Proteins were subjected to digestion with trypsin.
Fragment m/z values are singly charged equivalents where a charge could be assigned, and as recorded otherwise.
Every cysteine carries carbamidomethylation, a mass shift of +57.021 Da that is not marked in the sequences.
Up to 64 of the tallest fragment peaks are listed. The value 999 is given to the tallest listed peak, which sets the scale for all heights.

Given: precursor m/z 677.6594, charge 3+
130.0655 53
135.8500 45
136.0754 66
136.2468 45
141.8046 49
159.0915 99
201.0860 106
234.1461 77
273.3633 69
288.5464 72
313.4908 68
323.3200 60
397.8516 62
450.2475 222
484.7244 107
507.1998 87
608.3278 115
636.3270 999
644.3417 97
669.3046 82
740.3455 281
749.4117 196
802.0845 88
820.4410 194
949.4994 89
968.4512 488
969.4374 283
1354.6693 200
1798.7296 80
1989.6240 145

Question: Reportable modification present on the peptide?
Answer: Negative.

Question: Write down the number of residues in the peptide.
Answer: It contains 17 residues.

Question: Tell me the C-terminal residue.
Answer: Lysine, i.e. K.

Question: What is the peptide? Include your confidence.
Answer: {"HLAQWIAENPMYDIDSK": "almost certain, 99%"}

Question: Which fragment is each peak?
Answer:
immonium Y 136.08
immonium W 159.09
int(AE) 201.09
y2 234.15
b4 450.25
y8++ 484.72
a5 608.33
b5 636.33
y6 740.35
b6 749.41
b7 820.44
b8 949.50
y8 968.45

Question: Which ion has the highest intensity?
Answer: m/z 636.3270 corresponds to b5, i.e. the first 5 residues (HLAQW), charge 1+.